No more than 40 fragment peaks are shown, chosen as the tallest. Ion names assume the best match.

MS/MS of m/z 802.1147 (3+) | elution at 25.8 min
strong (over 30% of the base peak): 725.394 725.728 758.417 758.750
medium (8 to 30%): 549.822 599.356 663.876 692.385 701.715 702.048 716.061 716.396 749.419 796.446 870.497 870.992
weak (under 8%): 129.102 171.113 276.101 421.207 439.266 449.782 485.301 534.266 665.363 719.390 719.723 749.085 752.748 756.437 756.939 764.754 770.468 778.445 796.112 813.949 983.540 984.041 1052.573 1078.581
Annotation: {"439.27": "y4", "665.36": "y6", "778.45": "y7", "1078.58": "y10", "770.47": "b6", "449.78": "b7^2", "485.30": "b8^2", "549.82": "b9^2", "599.36": "b10^2", "663.88": "b11^2", "692.39": "b12^2", "756.44": "b13^2", "813.95": "b14^2", "870.50": "b15^2", "983.54": "b17^2", "796.11": "prec-18^3", "796.45": "prec-17^3", "534.27": "PEHAV internal", "756.94": "b13^2 iso1", "870.99": "b15^2 iso1", "984.04": "b17^2 iso1"}
Matches: {"KQRTQKKAEVEGKDLPEHAVL": "almost certain, 99%"}
PTMs: none; Elemental formula: C104H178N32O33; Calculated monoisotopic mass: 2403.3234 Da; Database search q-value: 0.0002; Organism: Homo sapiens; Stretches of unproven order: K1-K6, P16-E17, H18-L21

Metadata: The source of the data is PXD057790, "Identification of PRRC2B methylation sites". This one is from Homo sapiens. The study asks whether arginines in the RG-rich regions of the human RNA-binding protein PRRC2B are methylated. HA-tagged PRRC2B was immunoprecipitated from transfected HEK 293T cells, digested with chymotrypsin and analysed by LC-MS/MS to map methylated arginines. Proteins were cut into peptides with chymotrypsin. How were the spectra acquired? On Q Exactive, using HCD.